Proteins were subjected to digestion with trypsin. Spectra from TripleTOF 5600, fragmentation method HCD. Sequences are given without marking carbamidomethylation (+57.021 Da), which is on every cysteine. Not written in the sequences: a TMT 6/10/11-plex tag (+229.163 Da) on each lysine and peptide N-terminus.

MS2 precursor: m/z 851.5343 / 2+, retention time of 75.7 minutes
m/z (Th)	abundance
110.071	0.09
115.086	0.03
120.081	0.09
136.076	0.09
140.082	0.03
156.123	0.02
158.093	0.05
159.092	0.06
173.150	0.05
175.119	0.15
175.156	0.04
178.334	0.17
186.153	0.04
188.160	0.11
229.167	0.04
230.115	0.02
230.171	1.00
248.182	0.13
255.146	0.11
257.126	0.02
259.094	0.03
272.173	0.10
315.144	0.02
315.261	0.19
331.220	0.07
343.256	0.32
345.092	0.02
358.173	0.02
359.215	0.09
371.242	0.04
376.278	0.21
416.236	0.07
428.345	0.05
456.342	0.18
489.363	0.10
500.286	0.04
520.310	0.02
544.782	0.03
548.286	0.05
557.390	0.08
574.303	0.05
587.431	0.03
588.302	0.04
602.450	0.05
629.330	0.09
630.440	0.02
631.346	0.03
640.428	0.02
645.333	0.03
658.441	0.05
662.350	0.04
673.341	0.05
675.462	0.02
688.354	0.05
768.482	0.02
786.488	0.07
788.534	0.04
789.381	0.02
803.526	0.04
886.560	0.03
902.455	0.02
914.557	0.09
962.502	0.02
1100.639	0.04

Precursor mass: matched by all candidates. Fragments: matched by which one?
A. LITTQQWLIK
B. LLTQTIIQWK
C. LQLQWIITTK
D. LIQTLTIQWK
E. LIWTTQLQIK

The answer is A.

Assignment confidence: good
Peak identities: 159.092 -> imm W, 230.171 -> intact tag, 315.261 -> a1, 343.256 -> b1, 358.173 -> internal TQQ, 376.278 -> y1, 428.345 -> a2, 456.342 -> b2, 489.363 -> y2, 557.390 -> b3, 602.450 -> y3, 630.440 -> a4, 640.428 -> b4-H2O, 658.441 -> b4, 768.482 -> b5-H2O, 788.534 -> y4, 886.560 -> a6, 914.557 -> b6, 1100.639 -> b7